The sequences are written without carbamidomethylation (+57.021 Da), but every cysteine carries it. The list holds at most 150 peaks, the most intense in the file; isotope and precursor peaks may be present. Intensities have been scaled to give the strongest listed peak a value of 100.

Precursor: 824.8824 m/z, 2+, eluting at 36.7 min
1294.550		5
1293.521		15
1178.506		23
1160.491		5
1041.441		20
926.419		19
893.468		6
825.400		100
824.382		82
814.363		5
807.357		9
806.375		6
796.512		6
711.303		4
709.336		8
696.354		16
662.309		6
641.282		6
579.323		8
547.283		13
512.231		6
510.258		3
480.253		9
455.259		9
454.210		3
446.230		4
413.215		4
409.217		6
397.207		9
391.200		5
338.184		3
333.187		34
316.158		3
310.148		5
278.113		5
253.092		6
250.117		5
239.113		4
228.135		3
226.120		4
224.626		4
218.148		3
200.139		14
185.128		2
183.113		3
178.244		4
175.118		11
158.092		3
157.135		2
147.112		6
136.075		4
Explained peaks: 175.118 y(1), 333.187 y(3), 547.283 y(5), 662.309 y(6), 926.419 y(8), 1041.441 y(9), 1178.506 y(10), 1293.521 y(11), 228.135 b(2), 158.092 y(1)-NH3, 316.158 y(3)-NH3, 1160.491 y(10)-H2O, 806.375 b(7)-H2O, 807.357 b(7)-NH3, 200.139 a(2), 253.092 int DH, 136.075 Y immonium
Sequence: NLKDHDTYDVDGTR
Assignment confidence: 99%
Precursor mass error: +0.8 ppm
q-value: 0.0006
Precursor neutral mass: 1647.750 Da
Residues the ladder does not order: N1-L2, T7-Y8, V10-D11, G12-T13

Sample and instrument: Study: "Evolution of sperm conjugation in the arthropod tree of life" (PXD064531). For digestion, trypsin was used. The experiment used Orbitrap Fusion Lumos as its mass spectrometer.